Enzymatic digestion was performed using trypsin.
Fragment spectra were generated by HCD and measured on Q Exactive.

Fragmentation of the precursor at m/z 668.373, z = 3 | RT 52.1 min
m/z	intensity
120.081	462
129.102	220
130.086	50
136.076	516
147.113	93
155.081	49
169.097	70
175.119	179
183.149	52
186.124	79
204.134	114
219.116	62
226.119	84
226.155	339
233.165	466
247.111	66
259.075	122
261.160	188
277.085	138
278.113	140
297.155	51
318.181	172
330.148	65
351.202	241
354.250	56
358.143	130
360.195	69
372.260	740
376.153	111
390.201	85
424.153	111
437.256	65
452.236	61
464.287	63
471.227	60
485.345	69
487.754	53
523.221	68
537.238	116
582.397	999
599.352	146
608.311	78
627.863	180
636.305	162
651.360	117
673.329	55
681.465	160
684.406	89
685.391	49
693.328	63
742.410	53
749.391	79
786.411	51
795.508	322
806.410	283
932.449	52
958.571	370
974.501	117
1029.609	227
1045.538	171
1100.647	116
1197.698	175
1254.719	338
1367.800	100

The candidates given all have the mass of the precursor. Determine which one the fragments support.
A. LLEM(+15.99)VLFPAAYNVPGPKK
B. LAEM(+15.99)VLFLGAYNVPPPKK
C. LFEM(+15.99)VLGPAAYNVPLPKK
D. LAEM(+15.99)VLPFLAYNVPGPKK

Best fit: C
Ion matches (b and y): 2 for A, 2 for B, 23 for C and 2 for D.

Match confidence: 0.99
Ions assigned:
m/z 120.081: immonium F
m/z 129.102: y_1-H2O
m/z 130.086: y_1-NH3
m/z 136.076: immonium Y
m/z 147.113: y_1
m/z 155.081: int. GP
m/z 169.097: int. PA
m/z 219.116: int. M(+15.99)V-CO
m/z 226.119: int. GPA
m/z 226.155: int. PK
m/z 233.165: a_2
m/z 247.111: int. M(+15.99)V
m/z 259.075: int. EM(+15.99)-H2O
m/z 261.160: b_2
m/z 277.085: int. EM(+15.99)
m/z 278.113: int. YN
m/z 297.155: int. GPAA
m/z 354.250: y_3-H2O
m/z 358.143: int. EM(+15.99)V-H2O
m/z 360.195: int. M(+15.99)VL
m/z 372.260: y_3
m/z 376.153: int. EM(+15.99)V
m/z 390.201: b_3
m/z 424.153: int. FEM(+15.99)
m/z 485.345: y_4
m/z 523.221: int. FEM(+15.99)V
m/z 537.238: b_4
m/z 582.397: y_5
m/z 599.352: y_11++
m/z 608.311: a_5
m/z 627.863: y_12++
m/z 636.305: b_5
m/z 681.465: y_6
m/z 684.406: y_13++
m/z 685.391: b_6-CH4SO
m/z 742.410: b_7-CH4SO
m/z 749.391: b_6
m/z 795.508: y_7
m/z 806.410: b_7
m/z 958.571: y_8
m/z 974.501: b_9
m/z 1029.609: y_9
m/z 1045.538: b_10
m/z 1100.647: y_10
m/z 1197.698: y_11
m/z 1254.719: y_12
m/z 1367.800: y_13